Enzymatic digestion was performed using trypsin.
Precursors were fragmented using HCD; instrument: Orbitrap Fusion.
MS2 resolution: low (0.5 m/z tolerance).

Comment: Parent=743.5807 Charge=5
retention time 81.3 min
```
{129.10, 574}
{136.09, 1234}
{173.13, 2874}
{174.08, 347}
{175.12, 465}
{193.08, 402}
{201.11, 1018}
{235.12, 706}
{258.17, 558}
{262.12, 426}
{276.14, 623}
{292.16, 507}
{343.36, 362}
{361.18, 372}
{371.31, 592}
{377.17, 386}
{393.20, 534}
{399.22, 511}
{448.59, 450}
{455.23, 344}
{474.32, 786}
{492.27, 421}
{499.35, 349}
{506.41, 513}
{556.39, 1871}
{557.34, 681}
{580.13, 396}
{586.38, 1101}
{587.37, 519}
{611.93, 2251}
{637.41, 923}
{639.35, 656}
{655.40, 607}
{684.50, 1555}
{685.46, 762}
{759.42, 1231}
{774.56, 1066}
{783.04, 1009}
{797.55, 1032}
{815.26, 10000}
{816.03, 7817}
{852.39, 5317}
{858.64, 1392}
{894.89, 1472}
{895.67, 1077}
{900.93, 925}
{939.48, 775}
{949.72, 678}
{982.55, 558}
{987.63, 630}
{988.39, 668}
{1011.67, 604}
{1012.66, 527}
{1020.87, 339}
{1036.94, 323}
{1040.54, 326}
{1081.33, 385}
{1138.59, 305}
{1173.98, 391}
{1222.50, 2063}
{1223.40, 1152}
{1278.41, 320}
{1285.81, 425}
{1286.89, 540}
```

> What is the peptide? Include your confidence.
SLGYAYVNFQQPADAERALDTMNFDVIKGKPVR
Confidence: very high

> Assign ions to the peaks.
136.09 Imm-Y | 173.13 a2 | 175.12 y1 | 201.11 b2 | 258.17 b3 | 371.31 y3 | 474.32 b5-H2O | 492.27 b5 | 499.35 y4 | 506.41 y9++ | 556.39 y5 | 557.34 y5 13C | 655.40 b6 | 684.50 y6 | 685.46 y6 13C | 759.42 y20+++ | 783.04 y21+++ | 797.55 y7 | 815.26 y22+++ | 900.93 y24+++ | 1011.67 y9 | 1222.50 y22++

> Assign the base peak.
At m/z 815.26: y22+++, corresponding to the last 22 residues (PADAERALDTMNFDVIKGKPVR), charge 3+.

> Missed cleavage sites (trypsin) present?
Yes, 2: after R17 and K28.

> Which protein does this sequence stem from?
Polyadenylate-binding protein 1 (PABPC1, P11940), residues 51 to 83.